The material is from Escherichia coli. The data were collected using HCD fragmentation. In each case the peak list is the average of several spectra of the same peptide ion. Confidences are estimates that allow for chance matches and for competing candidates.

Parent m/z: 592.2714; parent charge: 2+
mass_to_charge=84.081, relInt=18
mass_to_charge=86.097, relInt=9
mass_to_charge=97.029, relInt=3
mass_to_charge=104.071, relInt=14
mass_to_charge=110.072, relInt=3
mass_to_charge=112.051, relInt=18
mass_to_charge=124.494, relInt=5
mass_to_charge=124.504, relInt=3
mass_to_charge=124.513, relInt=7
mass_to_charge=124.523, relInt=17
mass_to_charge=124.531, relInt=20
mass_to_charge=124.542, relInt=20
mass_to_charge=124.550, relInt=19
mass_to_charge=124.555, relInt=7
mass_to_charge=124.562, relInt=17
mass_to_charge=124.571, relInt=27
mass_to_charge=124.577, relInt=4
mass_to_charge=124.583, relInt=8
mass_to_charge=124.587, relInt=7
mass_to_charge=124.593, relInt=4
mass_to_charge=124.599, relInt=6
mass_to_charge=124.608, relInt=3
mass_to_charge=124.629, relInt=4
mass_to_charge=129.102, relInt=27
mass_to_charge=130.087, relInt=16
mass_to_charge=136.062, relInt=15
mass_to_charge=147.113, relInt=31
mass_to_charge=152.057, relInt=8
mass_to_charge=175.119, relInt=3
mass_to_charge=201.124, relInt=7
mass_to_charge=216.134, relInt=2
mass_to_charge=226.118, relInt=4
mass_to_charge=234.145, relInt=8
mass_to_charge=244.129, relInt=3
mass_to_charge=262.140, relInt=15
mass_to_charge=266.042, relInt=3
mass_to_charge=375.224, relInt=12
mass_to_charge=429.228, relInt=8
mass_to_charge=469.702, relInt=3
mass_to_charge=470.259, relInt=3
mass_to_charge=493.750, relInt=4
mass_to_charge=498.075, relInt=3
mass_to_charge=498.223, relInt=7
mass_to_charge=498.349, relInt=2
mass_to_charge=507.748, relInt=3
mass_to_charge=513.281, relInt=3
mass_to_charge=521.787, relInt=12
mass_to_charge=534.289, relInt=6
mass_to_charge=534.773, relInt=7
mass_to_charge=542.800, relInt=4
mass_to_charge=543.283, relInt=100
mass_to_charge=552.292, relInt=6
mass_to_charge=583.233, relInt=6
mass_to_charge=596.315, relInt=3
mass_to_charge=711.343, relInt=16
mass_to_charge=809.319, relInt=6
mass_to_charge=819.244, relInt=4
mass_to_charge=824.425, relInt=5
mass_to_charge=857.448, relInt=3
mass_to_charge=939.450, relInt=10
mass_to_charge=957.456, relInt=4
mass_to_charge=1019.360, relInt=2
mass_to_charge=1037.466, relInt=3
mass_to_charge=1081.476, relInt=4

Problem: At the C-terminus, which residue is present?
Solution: K = lysine.

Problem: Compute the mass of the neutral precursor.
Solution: By the relation M = (m/z − 1.00728) × 2, M is 1182.528 Da.

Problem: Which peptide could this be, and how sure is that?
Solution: VEQRT[Phospho]DLDK (confident)

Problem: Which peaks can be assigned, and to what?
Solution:
mz,ion
84.081,imm. K-NH3
86.097,imm. L/I
129.102,y1-H2O
130.087,y1-NH3
147.113,y1
201.124,a2
244.129,y2-H2O
262.140,y2
375.224,y3
429.228,y7-H3PO4 2+
469.702,y7-NH3 2+
493.750,y8-H3PO4 2+
513.281,b4
543.283,p-H3PO4 2+
596.315,b5-H3PO4
711.343,b6-H3PO4
809.319,b6
824.425,b7-H3PO4
857.448,y7-H3PO4
939.450,b8-H3PO4

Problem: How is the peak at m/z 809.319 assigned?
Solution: m/z 809.319 represents b6, namely the first 6 residues (VEQRTD), charge 1+.

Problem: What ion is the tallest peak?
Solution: That peak, m/z 543.283, is p-H3PO4 2+: the whole peptide after loss of phosphoric acid.

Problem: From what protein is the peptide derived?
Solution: DNA-directed RNA polymerase subunit alpha (rpoA, P0A7Z4), residues 192 to 200.

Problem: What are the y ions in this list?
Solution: y1, y2 and y3.